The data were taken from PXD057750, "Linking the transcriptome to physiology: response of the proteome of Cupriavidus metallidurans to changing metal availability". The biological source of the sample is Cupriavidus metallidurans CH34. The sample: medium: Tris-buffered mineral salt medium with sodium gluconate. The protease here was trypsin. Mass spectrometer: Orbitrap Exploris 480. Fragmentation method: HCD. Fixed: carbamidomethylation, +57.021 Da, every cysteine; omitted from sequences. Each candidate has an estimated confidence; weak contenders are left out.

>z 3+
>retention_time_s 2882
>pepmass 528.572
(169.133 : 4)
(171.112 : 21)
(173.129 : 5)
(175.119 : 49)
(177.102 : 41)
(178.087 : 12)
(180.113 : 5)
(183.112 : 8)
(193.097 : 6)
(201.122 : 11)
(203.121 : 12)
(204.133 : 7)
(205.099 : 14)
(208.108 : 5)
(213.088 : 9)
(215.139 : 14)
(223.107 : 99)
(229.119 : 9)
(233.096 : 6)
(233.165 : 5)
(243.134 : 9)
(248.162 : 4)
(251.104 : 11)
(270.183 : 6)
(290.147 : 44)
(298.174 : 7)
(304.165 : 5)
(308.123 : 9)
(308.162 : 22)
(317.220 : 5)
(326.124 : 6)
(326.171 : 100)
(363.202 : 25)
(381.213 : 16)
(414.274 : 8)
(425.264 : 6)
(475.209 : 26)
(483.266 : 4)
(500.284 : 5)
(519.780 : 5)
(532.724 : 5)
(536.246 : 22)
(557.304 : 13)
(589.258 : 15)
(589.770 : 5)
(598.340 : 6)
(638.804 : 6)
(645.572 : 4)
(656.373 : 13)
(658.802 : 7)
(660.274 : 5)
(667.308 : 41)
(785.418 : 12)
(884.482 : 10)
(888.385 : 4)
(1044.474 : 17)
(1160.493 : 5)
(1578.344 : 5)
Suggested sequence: SYGVIDGREW(ox)DDR
Certainty: 0.70
Not ruled out: none of these - 0.30
Neutral mass: 1582.694 Da
Assigned peaks: a2+ (223.11), y1+ (175.12), y2+ (290.15), y11++ (667.31), y7++ (475.21), y9++ (589.26), b2+ (251.10), b3+ (308.12), y11-NH3++ (658.80), y10++ (638.80), b2-H2O+ (233.10), internal GVI (270.18), y8++ (532.72), y9-NH3+ (1160.49)